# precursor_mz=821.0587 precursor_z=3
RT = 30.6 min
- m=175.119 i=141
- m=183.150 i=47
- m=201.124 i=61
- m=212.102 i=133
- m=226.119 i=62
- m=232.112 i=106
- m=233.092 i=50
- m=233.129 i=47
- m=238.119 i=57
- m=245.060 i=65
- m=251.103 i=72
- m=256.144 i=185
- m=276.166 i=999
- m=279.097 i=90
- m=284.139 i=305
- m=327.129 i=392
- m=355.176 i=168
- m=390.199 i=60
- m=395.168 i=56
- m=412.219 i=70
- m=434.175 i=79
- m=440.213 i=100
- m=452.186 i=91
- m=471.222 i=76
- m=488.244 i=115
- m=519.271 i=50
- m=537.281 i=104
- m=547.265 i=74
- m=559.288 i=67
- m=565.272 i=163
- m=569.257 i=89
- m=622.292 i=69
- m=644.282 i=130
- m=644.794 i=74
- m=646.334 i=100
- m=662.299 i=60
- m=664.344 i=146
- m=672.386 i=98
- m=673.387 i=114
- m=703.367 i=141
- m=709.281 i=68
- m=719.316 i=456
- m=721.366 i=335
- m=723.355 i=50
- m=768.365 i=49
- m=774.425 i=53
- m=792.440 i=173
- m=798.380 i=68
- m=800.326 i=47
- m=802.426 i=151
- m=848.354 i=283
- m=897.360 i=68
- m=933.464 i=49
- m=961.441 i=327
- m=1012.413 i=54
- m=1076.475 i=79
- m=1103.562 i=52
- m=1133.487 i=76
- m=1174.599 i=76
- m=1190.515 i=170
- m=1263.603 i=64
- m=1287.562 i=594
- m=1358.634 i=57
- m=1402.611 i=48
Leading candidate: EGAHGLVGVPWAPGGDLEGCAPDTR (0.99)
Modified residues: none; Elemental formula: C106H161N31O35S; Calculated mass: 2460.1492 Da; Precursor error: +2.1 ppm; Matched intensity: 75%; Bonds covered: 18 of 24; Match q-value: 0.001; Taxon: Homo sapiens
Peak labels:
276.17,y2
1287.56,y13
719.32,y7
327.13,internal PGGD
721.37,b8
961.44,y9
284.14,internal PW
848.35,y8
256.14,internal PW-CO
1190.52,y12
355.18,internal PWA
565.27,b6
802.43,b9-H2O
664.34,b7
175.12,y1
212.10,internal PGG
644.28,y13(2+)
488.24,y4
537.28,a6
440.21,internal PGGDL
646.33,b7-H2O
452.19,b5
569.26,internal PGGDLE
1076.48,y10
434.18,b5-H2O
471.22,y4-NH3
1174.60,b12
1133.49,y11
547.27,b6-H2O
559.29,y5
226.12,internal APG
662.30,y6
395.17,b4
1103.56,b11

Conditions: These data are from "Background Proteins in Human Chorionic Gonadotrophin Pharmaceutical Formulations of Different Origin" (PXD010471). Sample from Homo sapiens. The protein sample was treated with trypsin for digestion. Fragmentation was carried out by HCD, with Q Exactive as the instrument.